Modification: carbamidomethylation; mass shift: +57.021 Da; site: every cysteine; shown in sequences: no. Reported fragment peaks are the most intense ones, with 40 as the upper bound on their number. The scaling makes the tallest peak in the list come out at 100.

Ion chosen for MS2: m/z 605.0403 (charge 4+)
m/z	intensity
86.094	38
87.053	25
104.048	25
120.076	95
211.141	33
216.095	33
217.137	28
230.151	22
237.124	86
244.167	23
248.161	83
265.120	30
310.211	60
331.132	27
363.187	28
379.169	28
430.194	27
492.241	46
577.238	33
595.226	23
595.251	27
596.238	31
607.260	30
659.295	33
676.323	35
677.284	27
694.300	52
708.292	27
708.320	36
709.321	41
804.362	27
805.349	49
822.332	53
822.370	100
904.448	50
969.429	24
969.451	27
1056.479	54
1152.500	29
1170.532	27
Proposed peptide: TYNTDVPLVLMNSFNTDEDTK, near certain
Mods: none
Molecular formula: C104H161N25O39S
Calculated mass: 2416.1104 Da
Precursor error: +9.0 ppm
Cleavages seen: 11 of 20
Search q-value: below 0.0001
Protein match: UTP--glucose-1-phosphate uridylyltransferase (UGP2, Q16851)
Residues: 152-172
Organism: Homo sapiens
Precursor neutral mass: 2416.132 Da
Order taken from the database: T1-Y2, N3-T4, P7-L8, V9-S13, D17-E18, T20-K21
Annotated peaks: 237.124 is a2, 248.161 is y2, 310.211 is VPL internal, 822.332 is y7, 694.300 is b6, 904.448 is b8, 86.094 is immonium L/I, 577.238 is y10-17^2, 607.260 is y5, 265.120 is b2, 1152.500 is y10-18, 363.187 is y3, 430.194 is NTDV internal, 677.284 is b6-17, 708.292 is y6, 969.451 is y17^2, 969.429 is y8, 595.226 is b5, 230.151 is y2-18

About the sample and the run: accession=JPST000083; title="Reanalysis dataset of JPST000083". Derived from Homo sapiens. Sample conditions: strain: 414C2 induced pluripotent stem cell line; material: cells. The protease used was trypsin. The spectra were recorded on TripleTOF 5600.